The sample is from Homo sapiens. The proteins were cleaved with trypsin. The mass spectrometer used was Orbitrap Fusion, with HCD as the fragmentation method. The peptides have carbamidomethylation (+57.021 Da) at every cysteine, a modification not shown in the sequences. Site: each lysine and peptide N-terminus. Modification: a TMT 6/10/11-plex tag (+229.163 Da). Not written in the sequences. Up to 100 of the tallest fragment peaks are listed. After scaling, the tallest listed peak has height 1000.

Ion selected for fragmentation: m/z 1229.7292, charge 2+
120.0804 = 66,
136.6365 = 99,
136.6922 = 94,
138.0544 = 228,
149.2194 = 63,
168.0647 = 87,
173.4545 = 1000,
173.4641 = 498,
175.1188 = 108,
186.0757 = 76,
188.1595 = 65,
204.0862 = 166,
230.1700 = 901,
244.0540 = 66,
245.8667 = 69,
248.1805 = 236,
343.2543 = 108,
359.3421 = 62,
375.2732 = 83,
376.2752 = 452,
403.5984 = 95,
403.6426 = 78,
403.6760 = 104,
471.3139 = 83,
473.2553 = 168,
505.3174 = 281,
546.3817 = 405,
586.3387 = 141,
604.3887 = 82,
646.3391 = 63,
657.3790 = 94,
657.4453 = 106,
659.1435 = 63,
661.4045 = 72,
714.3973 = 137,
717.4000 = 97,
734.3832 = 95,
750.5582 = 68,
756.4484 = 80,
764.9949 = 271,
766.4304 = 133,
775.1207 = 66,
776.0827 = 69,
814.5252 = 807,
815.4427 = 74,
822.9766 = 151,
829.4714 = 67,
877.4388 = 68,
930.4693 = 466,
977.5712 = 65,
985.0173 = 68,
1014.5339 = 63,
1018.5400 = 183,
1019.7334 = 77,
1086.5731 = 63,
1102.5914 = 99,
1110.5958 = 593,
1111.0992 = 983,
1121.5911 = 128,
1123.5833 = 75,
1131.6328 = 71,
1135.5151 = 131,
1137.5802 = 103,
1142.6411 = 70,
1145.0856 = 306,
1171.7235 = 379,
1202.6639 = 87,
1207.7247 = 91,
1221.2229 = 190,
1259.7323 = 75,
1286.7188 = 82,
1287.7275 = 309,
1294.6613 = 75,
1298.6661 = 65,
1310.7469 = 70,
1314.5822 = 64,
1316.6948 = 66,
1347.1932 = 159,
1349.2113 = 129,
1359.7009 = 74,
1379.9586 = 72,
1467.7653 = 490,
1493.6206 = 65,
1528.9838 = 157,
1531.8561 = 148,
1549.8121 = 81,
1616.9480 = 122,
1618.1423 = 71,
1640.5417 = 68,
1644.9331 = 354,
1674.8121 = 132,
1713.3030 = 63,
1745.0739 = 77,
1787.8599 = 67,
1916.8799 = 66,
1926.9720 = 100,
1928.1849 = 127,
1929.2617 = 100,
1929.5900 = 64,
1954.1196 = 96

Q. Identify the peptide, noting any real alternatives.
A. {"NELQTDKPFIPLVEK": "99%"}

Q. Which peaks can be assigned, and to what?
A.
376.2752	y1
505.3174	y2
604.3887	y3
814.5252	y5
1171.7235	y8
1528.9838	y9
764.9949	y9++
1745.0739	y11
473.2553	b2
586.3387	b3
714.3973	b4
815.4427	b5
930.4693	b6
1287.7275	b7
1531.8561	b9
766.4304	b9++
1644.9331	b10
822.9766	b10++
1954.1196	b13
977.5712	b13++
1259.7323	a7
1616.9480	a10
1221.2229	p-NH3++
120.0804	immonium F
230.1700	cleaved tag

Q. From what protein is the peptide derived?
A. Damage-control phosphatase ARMT1 (ARMT1, Q9H993), residues 67 to 81.